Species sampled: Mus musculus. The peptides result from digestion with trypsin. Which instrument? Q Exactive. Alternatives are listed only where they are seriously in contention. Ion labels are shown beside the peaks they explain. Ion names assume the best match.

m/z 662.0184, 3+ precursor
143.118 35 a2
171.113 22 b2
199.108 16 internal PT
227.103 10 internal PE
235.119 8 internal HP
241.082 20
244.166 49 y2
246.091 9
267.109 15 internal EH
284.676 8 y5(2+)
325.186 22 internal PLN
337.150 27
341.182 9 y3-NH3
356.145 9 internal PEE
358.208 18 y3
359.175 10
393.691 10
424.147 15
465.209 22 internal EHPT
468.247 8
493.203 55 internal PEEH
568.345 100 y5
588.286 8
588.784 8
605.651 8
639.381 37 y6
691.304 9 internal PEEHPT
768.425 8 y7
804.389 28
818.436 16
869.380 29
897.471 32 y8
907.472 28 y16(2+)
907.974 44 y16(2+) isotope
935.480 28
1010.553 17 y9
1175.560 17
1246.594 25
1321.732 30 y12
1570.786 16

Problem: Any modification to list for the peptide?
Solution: Yes, it is modified: formylation on T11.

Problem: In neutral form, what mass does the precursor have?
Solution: Multiplying (m/z − 1.00728) by 3 gives a neutral mass of 1983.033 Da.

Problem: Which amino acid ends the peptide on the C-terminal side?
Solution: K, lysine.

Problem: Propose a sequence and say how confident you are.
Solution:
1. VAPEEHPTLLT[+27.9949]EAPLNPK 90%

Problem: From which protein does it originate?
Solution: Actin, alpha skeletal muscle (Acta1, P68134), residues 98 to 115 (other genes whose proteins hold it: 4).

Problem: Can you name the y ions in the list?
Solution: y2, y3, y5, y6, y7, y8, y9, y12 and y16.

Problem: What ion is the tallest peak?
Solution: The ion observed at m/z 568.345 is y5. It represents the last 5 residues (PLNPK), charge 1+.